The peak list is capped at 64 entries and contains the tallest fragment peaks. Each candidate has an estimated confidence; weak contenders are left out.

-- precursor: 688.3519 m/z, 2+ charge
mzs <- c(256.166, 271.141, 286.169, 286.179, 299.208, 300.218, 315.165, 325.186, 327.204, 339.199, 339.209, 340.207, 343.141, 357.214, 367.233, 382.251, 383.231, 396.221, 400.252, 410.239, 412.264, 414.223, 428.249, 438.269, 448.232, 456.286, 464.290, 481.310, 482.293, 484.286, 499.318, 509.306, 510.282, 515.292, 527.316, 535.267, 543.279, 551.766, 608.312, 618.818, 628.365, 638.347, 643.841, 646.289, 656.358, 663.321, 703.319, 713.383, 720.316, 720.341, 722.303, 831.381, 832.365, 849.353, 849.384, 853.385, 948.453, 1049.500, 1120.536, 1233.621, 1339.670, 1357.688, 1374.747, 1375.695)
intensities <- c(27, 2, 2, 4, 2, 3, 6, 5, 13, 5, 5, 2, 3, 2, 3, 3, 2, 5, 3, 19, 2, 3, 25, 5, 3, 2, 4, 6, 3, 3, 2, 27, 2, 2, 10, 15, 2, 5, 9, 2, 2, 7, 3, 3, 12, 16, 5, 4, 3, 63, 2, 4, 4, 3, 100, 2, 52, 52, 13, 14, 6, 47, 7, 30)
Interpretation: AALATVEGQSC[+57.0215]LR (very strong)
PTMs: carbamidomethylation on C11
Chemical formula: C56H98N18O20S
Precursor error: -2.4 ppm
Neutral mass: 1374.689 Da
Stretches of unproven order: C11-R13
What each peak is: 256.166: b(3), 299.208: a(4), 327.204: b(4), 357.214: internal ALAT, 400.252: a(5), 410.239: b(5)-H2O, 428.249: b(5), 448.232: y(3), 509.306: b(6)-H2O, 527.316: b(6), 535.267: y(4), 551.766: y(10)-H2O++, 608.312: y(11)-H2O++, 628.365: a(7), 638.347: b(7)-H2O, 646.289: y(5)-NH3, 656.358: b(7), 663.321: y(5), 703.319: y(6)-NH3, 713.383: b(8), 720.341: y(6), 831.381: y(7)-H2O, 832.365: y(7)-NH3, 849.384: y(7), 948.453: y(8), 1049.500: y(9), 1120.536: y(10), 1233.621: y(11), 1375.695: prec

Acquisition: Sample organism: Akkermansia muciniphila ATCC BAA-835. Conditions of this sample: strain: ATCC BAA-835; treatment: monoculture; medium: BHI base medium; material: cell pellet; time: 24 h. Cleavage enzyme: trypsin. MS/MS acquired on timsTOF Pro.